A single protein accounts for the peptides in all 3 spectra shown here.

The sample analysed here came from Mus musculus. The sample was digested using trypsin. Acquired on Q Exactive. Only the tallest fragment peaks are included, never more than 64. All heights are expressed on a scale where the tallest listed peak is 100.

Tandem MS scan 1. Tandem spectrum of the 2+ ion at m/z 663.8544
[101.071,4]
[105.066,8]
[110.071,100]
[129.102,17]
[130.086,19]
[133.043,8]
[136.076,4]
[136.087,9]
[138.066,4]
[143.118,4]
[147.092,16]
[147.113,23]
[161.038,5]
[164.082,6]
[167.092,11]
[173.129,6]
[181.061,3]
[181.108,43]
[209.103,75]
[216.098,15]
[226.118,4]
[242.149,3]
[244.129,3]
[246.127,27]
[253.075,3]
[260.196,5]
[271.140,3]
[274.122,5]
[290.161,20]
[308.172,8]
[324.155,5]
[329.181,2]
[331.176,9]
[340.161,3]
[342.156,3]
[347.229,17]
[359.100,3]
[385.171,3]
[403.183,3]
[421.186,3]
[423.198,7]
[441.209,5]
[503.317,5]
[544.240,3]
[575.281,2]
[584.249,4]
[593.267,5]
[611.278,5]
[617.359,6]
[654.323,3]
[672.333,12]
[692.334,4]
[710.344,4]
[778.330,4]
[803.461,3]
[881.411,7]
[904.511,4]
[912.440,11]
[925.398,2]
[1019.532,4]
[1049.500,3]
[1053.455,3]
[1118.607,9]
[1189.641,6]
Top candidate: HAVDTSVNGVSIK 99%
Explained peaks: H immonium = 110.07, y1-H2O = 129.10, y1-NH3 = 130.09, y1 = 147.11, a2 = 181.11, b2 = 209.10, int(GVS-H2O) = 226.12, int(GVS) = 244.13, y2 = 260.20, int(VNG) = 271.14, b3-H2O = 290.16, b3 = 308.17, y3 = 347.23, int(VDTS) = 403.18, b4 = 423.20, b9^2+ = 441.21, y5 = 503.32, b6-H2O = 593.27, b6 = 611.28, y6 = 617.36, b7-H2O = 692.33, b7 = 710.34, y8 = 803.46, b9 = 881.41, y9 = 904.51, y10 = 1019.53, b11-H2O = 1049.50, y11 = 1118.61, y12 = 1189.64

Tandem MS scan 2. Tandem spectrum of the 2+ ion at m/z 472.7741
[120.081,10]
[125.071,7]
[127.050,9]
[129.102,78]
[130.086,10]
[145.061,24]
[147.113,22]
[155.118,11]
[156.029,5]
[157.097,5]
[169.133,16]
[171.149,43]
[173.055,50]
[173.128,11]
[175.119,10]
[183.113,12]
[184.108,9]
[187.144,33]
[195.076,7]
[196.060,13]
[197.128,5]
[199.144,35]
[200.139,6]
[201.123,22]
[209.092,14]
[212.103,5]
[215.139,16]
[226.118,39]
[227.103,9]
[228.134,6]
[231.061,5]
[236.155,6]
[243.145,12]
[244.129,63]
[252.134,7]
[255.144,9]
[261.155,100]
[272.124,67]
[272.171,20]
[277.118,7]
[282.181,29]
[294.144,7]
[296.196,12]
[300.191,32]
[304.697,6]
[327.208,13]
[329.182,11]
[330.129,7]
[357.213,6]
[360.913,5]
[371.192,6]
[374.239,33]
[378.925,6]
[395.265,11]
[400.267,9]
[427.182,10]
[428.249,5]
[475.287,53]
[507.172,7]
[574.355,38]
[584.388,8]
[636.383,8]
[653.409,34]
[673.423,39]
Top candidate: DGVVVTINK 99%
Explained peaks: y1-H2O = 129.10, y1-NH3 = 130.09, a2 = 145.06, y1 = 147.11, int(GV) = 157.10, int(VV-CO) = 171.15, b2 = 173.06, int(VT-CO) = 173.13, int(VT-H2O) = 183.11, int(TI-CO) = 187.14, int(TI-H2O) = 197.13, int(VV) = 199.14, int(IN-CO) = 200.14, int(VT) = 201.12, int(TI) = 215.14, int(IN) = 228.13, y2-H2O = 243.15, a3 = 244.13, y2 = 261.16, b3 = 272.12, int(VVT-H2O) = 282.18, int(VVT) = 300.19, int(TIN) = 329.18, y3-NH3 = 357.21, b4 = 371.19, y3 = 374.24, int(VTIN) = 428.25, y4 = 475.29, y5 = 574.36, y6 = 673.42

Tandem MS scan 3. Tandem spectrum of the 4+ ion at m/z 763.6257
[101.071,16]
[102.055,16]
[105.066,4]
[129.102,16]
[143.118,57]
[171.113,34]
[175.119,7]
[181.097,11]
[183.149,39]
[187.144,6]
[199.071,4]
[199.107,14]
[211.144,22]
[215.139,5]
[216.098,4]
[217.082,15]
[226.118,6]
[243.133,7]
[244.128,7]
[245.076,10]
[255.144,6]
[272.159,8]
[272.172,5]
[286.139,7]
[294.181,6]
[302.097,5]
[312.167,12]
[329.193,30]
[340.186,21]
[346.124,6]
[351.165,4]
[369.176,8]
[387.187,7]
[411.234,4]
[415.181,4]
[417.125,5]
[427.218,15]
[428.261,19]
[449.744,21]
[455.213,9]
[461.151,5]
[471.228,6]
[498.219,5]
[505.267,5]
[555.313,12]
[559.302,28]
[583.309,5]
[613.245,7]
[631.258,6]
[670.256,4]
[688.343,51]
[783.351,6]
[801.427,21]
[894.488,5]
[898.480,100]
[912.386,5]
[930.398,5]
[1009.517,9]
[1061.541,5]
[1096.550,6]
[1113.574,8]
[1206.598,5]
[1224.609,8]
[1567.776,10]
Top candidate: GLTDEDGLEPTIDKPLEDSQPLEMVGPR 99%
Explained peaks: Q immonium = 101.07, E immonium = 102.06, a2 = 143.12, b2 = 171.11, y1 = 175.12, int(PT-H2O) = 181.10, int(PL-CO) = 183.15, int(LT-CO) = 187.14, int(TD-H2O) = 199.07, int(PT) = 199.11, int(PL) = 211.14, int(LT) = 215.14, int(SQ) = 216.10, int(TD) = 217.08, int(QP) = 226.12, int(LE) = 243.13, int(DK) = 244.13, int(DE) = 245.08, y2-NH3 = 255.14, b3 = 272.16, y2 = 272.17, int(DGL) = 286.14, int(EDG) = 302.10, y3-NH3 = 312.17, y3 = 329.19, int(LEP) = 340.19, int(TDE) = 346.12, b4-H2O = 369.18, b4 = 387.19, y4-NH3 = 411.23, int(EDGL) = 415.18, int(DEDG) = 417.13, int(PTID) = 427.22, y4 = 428.26, y8^2+ = 449.74, int(PLED) = 455.21, int(TDED) = 461.15, int(PLEM) = 471.23, b5-H2O = 498.22, int(PTIDK) = 555.31, y5 = 559.30, b6-H2O = 613.25, b6 = 631.26, y6 = 688.34, b8-H2O = 783.35, y7 = 801.43, y8 = 898.48, b9-H2O = 912.39, b9 = 930.40, y9-NH3 = 1009.52, y19^2+ = 1061.54, y10-NH3 = 1096.55, y10 = 1113.57, y14 = 1567.78

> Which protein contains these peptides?
Inter-alpha-trypsin inhibitor heavy chain H1 (Itih1, Q61702).

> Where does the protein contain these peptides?
HAVDTSVNGVSIK (39-51), GLTDEDGLEPTIDKPLEDSQPLEMVGPR (610-637), DGVVVTINK (769-777).

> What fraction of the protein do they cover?
Coverage: 50 of 907 residues, 6%.